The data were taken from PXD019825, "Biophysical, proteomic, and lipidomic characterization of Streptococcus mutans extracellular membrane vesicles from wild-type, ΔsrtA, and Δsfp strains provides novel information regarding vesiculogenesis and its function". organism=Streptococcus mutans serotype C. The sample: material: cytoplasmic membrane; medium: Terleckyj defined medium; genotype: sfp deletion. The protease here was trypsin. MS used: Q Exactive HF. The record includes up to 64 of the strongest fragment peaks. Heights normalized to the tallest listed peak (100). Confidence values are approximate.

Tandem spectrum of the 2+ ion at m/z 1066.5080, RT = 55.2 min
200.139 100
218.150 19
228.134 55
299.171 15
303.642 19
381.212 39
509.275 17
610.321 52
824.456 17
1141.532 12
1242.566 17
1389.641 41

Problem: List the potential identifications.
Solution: NIANSDKFTSDDTITQYAK, secure

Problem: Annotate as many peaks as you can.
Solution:
ion	m/z
a2	200.14
b2	228.13
y5	610.32
y12	1389.64
y3	381.21
y2	218.15
y11	1242.57
y4	509.28
y7	824.46
b3	299.17
y10	1141.53

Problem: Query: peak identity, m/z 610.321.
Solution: It is y5 at m/z 610.321: the last 5 residues (TQYAK), charge 1+.

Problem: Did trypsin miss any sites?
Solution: Missed after K7; count 1.

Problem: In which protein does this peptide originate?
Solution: Alpha-1,4 glucan phosphorylase (IGS65_001035, A0AAX1K3M9), residues 773 to 791.